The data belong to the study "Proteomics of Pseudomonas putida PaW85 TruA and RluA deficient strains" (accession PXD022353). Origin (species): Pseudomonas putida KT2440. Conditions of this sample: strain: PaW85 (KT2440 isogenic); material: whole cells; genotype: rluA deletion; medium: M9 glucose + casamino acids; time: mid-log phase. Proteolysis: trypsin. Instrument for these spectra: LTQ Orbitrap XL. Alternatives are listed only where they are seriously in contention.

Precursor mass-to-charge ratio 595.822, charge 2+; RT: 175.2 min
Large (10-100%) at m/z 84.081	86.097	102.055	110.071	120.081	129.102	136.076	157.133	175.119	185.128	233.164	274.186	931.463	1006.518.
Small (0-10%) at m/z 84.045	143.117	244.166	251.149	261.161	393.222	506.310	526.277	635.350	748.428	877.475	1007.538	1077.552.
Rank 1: LAEELELFAR 99%
Formula: C54H87N13O17; Calculated monoisotopic mass: 1189.6343 Da; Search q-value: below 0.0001; Protein match: Chemotaxis protein CheA (PP_4988, Q88D40); Protein's organism: Pseudomonas putida; Neutral mass: 1189.629 Da; Residues whose order the peaks leave open: F8-A9
Peaks accounted for:
| m/z | ion |
|---|---|
| 86.097 | Imm-L/I |
| 120.081 | Imm-F |
| 233.164 | int. LF-CO |
| 157.133 | a2 |
| 185.128 | b2 |
| 1006.518 | y8 |
| 102.055 | Imm-E |
| 175.119 | y1 |
| 635.350 | y5 |
| 748.428 | y6 |
| 506.310 | y4 |
| 261.161 | int. LF |
| 877.475 | y7 |
| 84.045 | Imm-E-H2O |
| 1077.552 | y9 |
| 393.222 | y3 |